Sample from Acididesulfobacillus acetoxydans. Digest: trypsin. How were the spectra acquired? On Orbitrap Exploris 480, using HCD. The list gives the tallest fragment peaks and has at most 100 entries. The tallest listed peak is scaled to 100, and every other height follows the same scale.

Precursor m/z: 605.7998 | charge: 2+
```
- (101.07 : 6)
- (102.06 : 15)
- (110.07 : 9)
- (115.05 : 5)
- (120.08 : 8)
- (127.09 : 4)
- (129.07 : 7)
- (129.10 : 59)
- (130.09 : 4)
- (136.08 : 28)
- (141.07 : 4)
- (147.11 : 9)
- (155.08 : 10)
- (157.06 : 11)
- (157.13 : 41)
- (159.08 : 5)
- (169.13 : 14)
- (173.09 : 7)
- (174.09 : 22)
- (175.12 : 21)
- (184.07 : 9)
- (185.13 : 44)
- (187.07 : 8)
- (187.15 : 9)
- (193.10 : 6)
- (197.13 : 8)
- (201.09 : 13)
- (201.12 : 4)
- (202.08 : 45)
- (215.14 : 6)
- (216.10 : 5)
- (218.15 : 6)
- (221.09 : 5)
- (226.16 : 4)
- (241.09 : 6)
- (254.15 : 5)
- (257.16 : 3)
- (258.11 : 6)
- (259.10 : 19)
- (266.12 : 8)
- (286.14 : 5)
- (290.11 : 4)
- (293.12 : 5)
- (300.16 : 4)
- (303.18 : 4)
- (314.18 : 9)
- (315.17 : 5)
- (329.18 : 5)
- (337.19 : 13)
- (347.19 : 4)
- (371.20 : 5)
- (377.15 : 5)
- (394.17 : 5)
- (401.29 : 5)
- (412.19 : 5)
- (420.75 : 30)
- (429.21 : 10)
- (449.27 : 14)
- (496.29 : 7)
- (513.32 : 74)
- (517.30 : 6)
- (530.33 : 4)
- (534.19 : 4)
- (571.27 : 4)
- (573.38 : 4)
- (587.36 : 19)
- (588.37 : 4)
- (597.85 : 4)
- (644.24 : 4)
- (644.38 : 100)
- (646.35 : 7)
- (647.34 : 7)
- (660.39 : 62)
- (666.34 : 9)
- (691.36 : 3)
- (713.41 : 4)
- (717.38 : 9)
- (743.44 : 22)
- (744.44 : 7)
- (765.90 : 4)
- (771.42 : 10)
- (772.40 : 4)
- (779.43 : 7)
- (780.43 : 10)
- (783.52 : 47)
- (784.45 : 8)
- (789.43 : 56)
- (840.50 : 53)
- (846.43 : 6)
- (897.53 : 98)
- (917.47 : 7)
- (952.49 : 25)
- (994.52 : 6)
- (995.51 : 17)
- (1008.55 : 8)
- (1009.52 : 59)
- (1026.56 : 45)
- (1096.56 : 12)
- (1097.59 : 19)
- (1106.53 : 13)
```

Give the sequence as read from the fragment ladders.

A neutral mass of 1209.585 Da follows from the precursor at m/z 605.7998 with charge 2+.

y ions: C-terminus first, starting mass water plus a proton (19.018):
y1 175.12: +156.10 = R
y2 303.18: +128.06 = Q
y4 513.32: +210.14 = perhaps L/I + P (order unknown)
y5 660.39: +147.07 = F
y6 789.43: +129.04 = E
y7 952.49: +163.06 = Y
y8 1009.52: +57.03 = G
Intact peptide (MH+) less the final y ion: 201.07 = perhaps N + S (order unknown)

b series read N-terminus first; origin at a proton (1.007):
b2 202.08: +201.07 = perhaps N + S (order unknown)
b3 259.10: +57.02 = G

Result: <201.07>GYEF<210.14>QR, incomplete where a mass is shown.

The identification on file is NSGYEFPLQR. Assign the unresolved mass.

- NS: calculated 201.075, observed 201.07
- PL: calculated 210.137, observed 210.14
Peptide mass: 1209.578 Da (calculated).

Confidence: 0.99
Fragment assignments: immonium Q 101.07, immonium E 102.06, immonium F 120.08, immonium Y 136.08, a2 174.09, y1 175.12, b2-H2O 184.07, b2 202.08, b3-H2O 241.09, b3 259.10, y2 303.18, y4-NH3 496.29, y4 513.32, b5-NH3 534.19, y5 660.39, y6-H2O 771.42, y6-NH3 772.40, y6 789.43, y7 952.49, y8 1009.52
Another precursor seems to contribute: ADVLKAQGLAEAEAVEAK [z=3] - y1 147.11, b2 187.07, y2 218.15, b3 286.14, y3 347.19, y5 517.30, y7 717.38, y8 846.43